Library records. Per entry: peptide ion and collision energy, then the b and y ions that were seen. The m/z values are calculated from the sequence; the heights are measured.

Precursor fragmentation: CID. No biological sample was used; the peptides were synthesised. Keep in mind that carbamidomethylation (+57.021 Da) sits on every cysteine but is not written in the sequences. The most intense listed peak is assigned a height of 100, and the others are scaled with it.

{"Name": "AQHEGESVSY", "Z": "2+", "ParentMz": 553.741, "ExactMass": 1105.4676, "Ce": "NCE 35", "peaks": {"838.37": [100, "b8"], "269.11": [89, "y2"], "463.20": [44, "b9^2+"], "925.40": [41, "b9"], "454.19": [33, "y8^2+"], "182.08": [25, "y1"], "652.27": [21, "b6"], "907.38": [13, "y8"], "739.30": [12, "b7"], "455.21": [8, "y4"], "419.69": [6, "b8^2+"], "466.20": [5, "b4"], "368.18": [4, "y3"], "770.32": [3, "y7"], "337.16": [3, "b3"], "523.23": [3, "b5"], "641.28": [2, "y6"], "370.15": [2, "b7^2+"], "518.22": [1, "y9^2+"], "200.10": [1, "b2"], "584.26": [1, "y5"], "262.12": [1, "b5^2+"], "326.64": [1, "b6^2+"]}}

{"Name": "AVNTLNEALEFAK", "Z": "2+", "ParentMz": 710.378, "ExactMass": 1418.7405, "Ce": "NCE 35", "peaks": {"921.47": [100, "y8"], "625.32": [52, "y11^2+"], "494.26": [30, "y4"], "1034.55": [24, "y9"], "678.38": [21, "y6"], "365.22": [20, "y3"], "499.29": [17, "b5"], "807.42": [17, "y7"], "1135.60": [15, "y10"], "607.34": [15, "y5"], "1249.64": [13, "y11"], "1055.54": [12, "b10"], "926.49": [12, "b9"], "386.20": [8, "b4"], "1273.64": [7, "b12"], "1202.61": [6, "b11"], "742.37": [5, "b7"], "813.41": [5, "b8"], "285.16": [4, "b3"], "613.33": [4, "b6"], "218.15": [3, "y2"], "674.86": [2, "y12^2+"], "568.30": [1, "y10^2+"], "517.78": [1, "y9^2+"], "461.24": [1, "y8^2+"], "1348.71": [1, "y12"]}}

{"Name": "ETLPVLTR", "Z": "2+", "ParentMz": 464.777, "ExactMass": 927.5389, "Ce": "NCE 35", "peaks": {"293.19": [100, "y5^2+"], "585.37": [84, "y5"], "389.25": [49, "y3"], "276.17": [43, "y2"], "175.12": [8, "y1"], "698.46": [8, "y6"], "344.18": [7, "b3"], "488.32": [7, "y4"], "349.73": [6, "y6^2+"], "231.10": [3, "b2"], "653.39": [1, "b6"], "540.30": [1, "b5"], "754.43": [1, "b7"], "441.23": [1, "b4"], "799.50": [1, "y7"], "400.26": [1, "y7^2+"]}}

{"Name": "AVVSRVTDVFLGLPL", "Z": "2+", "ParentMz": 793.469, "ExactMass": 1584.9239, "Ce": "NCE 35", "peaks": {"1357.78": [100, "b13"], "679.40": [35, "b13^2+"], "622.85": [32, "b12^2+"], "927.53": [31, "b9"], "1187.68": [29, "b11"], "659.41": [23, "y6"], "1074.59": [18, "b10"], "229.15": [17, "y2"], "1244.70": [11, "b12"], "512.34": [8, "y5"], "713.43": [6, "b7"], "399.26": [6, "y4"], "828.46": [5, "b8"], "727.92": [5, "b14^2+"], "758.48": [4, "y7"], "342.24": [3, "y3"], "612.38": [2, "b6"], "513.31": [2, "b5"], "594.34": [2, "b11^2+"], "537.80": [2, "b10^2+"], "873.51": [2, "y8"], "1073.62": [1, "y10"], "708.42": [1, "y13^2+"], "974.56": [1, "y9"], "615.37": [1, "y11^2+"], "1316.76": [1, "y12"], "757.95": [1, "y14^2+"], "1229.73": [1, "y11"], "464.27": [1, "b9^2+"], "270.18": [1, "b3"], "357.21": [1, "b4"], "357.22": [1, "b7^2+"], "1415.83": [1, "y13"], "1454.84": [1, "b14"]}}

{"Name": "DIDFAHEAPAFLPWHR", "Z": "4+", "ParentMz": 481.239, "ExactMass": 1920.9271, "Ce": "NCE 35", "peaks": {"463.75": [100, "y7^2+"], "526.94": [30, "y13^3+"], "229.12": [28, "b2"], "595.31": [20, "y4"], "512.28": [19, "y8^2+"], "298.16": [18, "y4^2+"], "454.24": [17, "y11^3+"], "607.78": [15, "b11^2+"], "664.32": [9, "b12^2+"], "450.20": [9, "b8^2+"], "341.86": [7, "y8^3+"], "354.70": [5, "y5^2+"], "344.15": [5, "b3"], "612.32": [4, "y10^2+"], "534.24": [4, "b10^2+"], "498.26": [3, "y3"], "350.16": [3, "b6^2+"], "874.41": [3, "b15^2+"], "408.55": [3, "y10^3+"], "428.23": [3, "y6^2+"], "680.85": [3, "y11^2+"], "199.11": [2, "y4^3+"], "312.18": [2, "y2"], "414.68": [2, "b7^2+"], "365.53": [2, "y9^3+"], "175.12": [2, "y1"], "309.50": [2, "y7^3+"], "716.37": [2, "y12^2+"], "1067.48": [2, "b10"], "491.21": [2, "b4"], "708.39": [2, "y5"], "583.28": [1, "b15^3+"], "562.25": [1, "b5"], "699.31": [1, "b6"], "166.76": [1, "y3^3+"], "847.42": [1, "y14^2+"], "899.39": [1, "b8"], "1214.55": [1, "b11"], "712.85": [1, "b13^2+"], "285.83": [1, "y6^3+"], "855.46": [1, "y6"], "828.35": [1, "b7"], "1023.55": [1, "y8"], "926.50": [1, "y7"]}}

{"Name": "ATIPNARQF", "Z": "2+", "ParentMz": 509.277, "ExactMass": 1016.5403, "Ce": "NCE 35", "peaks": {"732.38": [100, "y6"], "366.69": [74, "y6^2+"], "423.24": [35, "y7^2+"], "426.74": [6, "b8^2+"], "845.46": [4, "y7"], "286.18": [3, "b3"], "450.25": [3, "y3"], "635.33": [3, "y5"], "724.41": [2, "b7"], "852.47": [2, "b8"], "173.09": [2, "b2"], "521.28": [2, "y4"], "568.31": [1, "b6"], "166.09": [1, "y1"], "294.14": [1, "y2"], "497.27": [1, "b5"], "473.76": [1, "y8^2+"], "383.23": [1, "b4"], "362.71": [1, "b7^2+"], "318.17": [1, "y5^2+"]}}

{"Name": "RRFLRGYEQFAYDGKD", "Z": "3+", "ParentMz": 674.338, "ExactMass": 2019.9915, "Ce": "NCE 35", "peaks": {"851.93": [100, "b13^2+"], "880.44": [31, "b14^2+"], "794.41": [28, "b12^2+"], "646.78": [20, "y11^2+"], "712.88": [17, "b11^2+"], "319.16": [17, "y3"], "618.26": [16, "y10^2+"], "786.48": [9, "b6"], "539.80": [8, "b8^2+"], "854.90": [7, "y14^2+"], "603.83": [7, "b9^2+"], "668.29": [6, "y6"], "943.42": [5, "y8"], "944.48": [5, "b15^2+"], "597.25": [4, "y5"], "815.36": [4, "y7"], "573.36": [3, "b4"], "434.19": [3, "y4"], "299.13": [3, "y5^2+"], "536.73": [3, "y9^2+"], "313.21": [3, "b2"], "262.14": [3, "y2"], "677.36": [2, "b10^2+"], "460.28": [2, "b3"], "781.37": [2, "y13^2+"], "729.46": [2, "b5"], "472.21": [2, "y8^2+"], "932.95": [2, "y15^2+"], "365.24": [2, "b5^2+"], "1072.46": [1, "y9"], "287.18": [1, "b4^2+"], "1292.54": [1, "y11"], "949.55": [1, "b7"], "408.18": [1, "y7^2+"], "1235.52": [1, "y10"], "1078.59": [1, "b8"], "1448.64": [1, "y12"], "1206.65": [1, "b9"], "1353.72": [1, "b10"]}}

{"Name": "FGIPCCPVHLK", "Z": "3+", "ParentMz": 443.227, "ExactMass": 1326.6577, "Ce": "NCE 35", "peaks": {"505.75": [100, "y8^2+"], "590.80": [25, "y10^2+"], "591.28": [25, "b10^2+"], "562.29": [23, "y9^2+"], "593.38": [14, "y5"], "318.18": [10, "b3"], "205.10": [8, "b2"], "297.19": [5, "y5^2+"], "753.41": [3, "y6"], "575.26": [2, "b5"], "534.74": [2, "b9^2+"], "377.21": [2, "y6^2+"], "415.23": [2, "b4"], "496.32": [2, "y4"], "457.22": [2, "y7^2+"], "735.30": [1, "b6"], "397.26": [1, "y3"], "260.20": [1, "y2"], "147.11": [1, "y1"], "199.13": [1, "y3^2+"], "1010.49": [1, "y8"], "913.44": [1, "y7"], "931.42": [1, "b8"]}}

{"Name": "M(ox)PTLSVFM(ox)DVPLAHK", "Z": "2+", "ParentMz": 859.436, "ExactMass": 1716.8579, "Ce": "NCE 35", "peaks": {"565.35": [100, "y5"], "1073.54": [77, "y9"], "1259.65": [63, "y11"], "737.39": [49, "y13^2+"], "664.41": [45, "y6"], "1153.53": [45, "b10"], "786.38": [32, "b14^2+"], "1172.61": [28, "y10"], "1054.46": [25, "b9"], "926.48": [22, "y8"], "779.44": [19, "y7"], "1372.73": [16, "y12"], "1434.70": [15, "b13"], "459.23": [12, "b4"], "645.33": [9, "b6"], "355.21": [9, "y3"], "792.40": [9, "b7"], "284.17": [9, "y2"], "546.26": [8, "b5"], "630.33": [8, "y11^2+"], "1363.66": [7, "b12"], "686.87": [7, "y12^2+"], "785.92": [7, "y14^2+"], "1473.78": [6, "y13"], "939.43": [5, "b8"], "1571.76": [4, "b14"], "586.81": [3, "y10^2+"], "537.28": [3, "y9^2+"], "346.14": [3, "b3"], "468.29": [3, "y4"], "245.10": [2, "b2"], "1570.83": [2, "y14"], "1250.58": [1, "b11"], "390.22": [1, "y7^2+"]}}

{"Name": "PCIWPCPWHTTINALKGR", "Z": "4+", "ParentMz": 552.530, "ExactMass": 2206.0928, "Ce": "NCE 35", "peaks": {"697.39": [100, "y12^2+"], "825.93": [92, "y14^2+"], "544.36": [57, "y5"], "257.83": [41, "y7^3+"], "258.09": [41, "b2"], "370.88": [31, "y10^3+"], "371.17": [31, "b3"], "465.26": [24, "y12^3+"], "648.86": [19, "y11^2+"], "918.97": [16, "y15^2+"], "487.29": [15, "y9^2+"], "557.25": [15, "b4"], "771.48": [14, "y7"], "650.68": [14, "y16^3+"], "658.40": [14, "y6"], "473.32": [14, "y4"], "360.24": [14, "y3"], "704.02": [11, "y17^3+"], "518.61": [11, "y13^3+"], "777.40": [10, "y13^2+"], "814.34": [10, "b6"], "436.77": [7, "y8^2+"], "617.77": [7, "b9^2+"], "668.29": [6, "b10^2+"], "659.33": [6, "b16^3+"], "872.53": [6, "y8"], "867.90": [6, "b14^2+"], "832.38": [5, "b13^2+"], "232.14": [4, "y2"], "973.58": [4, "y9"], "386.25": [4, "y7^2+"], "555.82": [3, "y10^2+"], "175.12": [3, "y1"], "718.82": [3, "b11^2+"], "678.33": [3, "b17^3+"], "1097.47": [3, "b8"], "237.16": [3, "y4^2+"], "329.70": [3, "y6^2+"], "325.20": [2, "y9^3+"], "911.39": [2, "b7"], "975.51": [1, "y16^2+"], "924.44": [1, "b15^2+"], "1110.64": [1, "y10"], "180.62": [1, "y3^2+"], "182.12": [1, "y5^3+"], "1393.77": [1, "y12"], "1055.53": [1, "y17^2+"], "158.44": [1, "y4^3+"], "291.52": [1, "y8^3+"], "220.14": [1, "y6^3+"]}}

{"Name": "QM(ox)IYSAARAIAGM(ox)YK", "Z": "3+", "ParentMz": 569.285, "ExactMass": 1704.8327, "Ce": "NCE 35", "peaks": {"659.33": [100, "y12^2+"], "577.80": [67, "y11^2+"], "715.88": [65, "y13^2+"], "585.27": [41, "y5"], "534.29": [29, "y10^2+"], "625.32": [25, "b12^2+"], "514.23": [21, "y4"], "498.77": [15, "y9^2+"], "561.29": [14, "b10^2+"], "552.25": [13, "b4"], "710.32": [10, "b6"], "698.35": [7, "y6"], "463.25": [7, "y8^2+"], "780.37": [6, "b14^2+"], "276.10": [5, "b2"], "457.21": [5, "y3"], "769.39": [4, "y7"], "781.35": [4, "b7"], "389.19": [4, "b3"], "789.39": [4, "y14^2+"], "469.23": [3, "b8^2+"], "310.18": [3, "y2"], "639.28": [2, "b5"], "293.14": [2, "y5^2+"], "1008.49": [2, "b9"], "349.68": [2, "y6^2+"], "385.20": [2, "y7^2+"], "937.46": [1, "b8"], "229.11": [1, "y3^2+"], "925.49": [1, "y8"], "996.53": [1, "y9"], "1121.58": [1, "b10"]}}

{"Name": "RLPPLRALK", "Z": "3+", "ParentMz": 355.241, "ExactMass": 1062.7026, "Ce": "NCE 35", "peaks": {"459.31": [100, "b8^2+"], "402.76": [23, "b7^2+"], "367.25": [16, "b3"], "270.19": [15, "b2"], "147.11": [7, "y1"], "397.77": [6, "y7^2+"], "184.13": [4, "b3^2+"], "349.24": [2, "y6^2+"], "487.34": [2, "y4"], "697.47": [2, "y6"], "600.42": [2, "y5"], "331.23": [1, "y3"], "232.65": [1, "b4^2+"], "454.31": [1, "y8^2+"], "577.38": [1, "b5"], "260.20": [1, "y2"], "794.52": [1, "y7"], "300.71": [1, "y5^2+"], "733.48": [1, "b6"], "244.17": [1, "y4^2+"], "464.30": [1, "b4"], "804.52": [1, "b7"], "289.19": [1, "b5^2+"], "166.12": [1, "y3^2+"]}}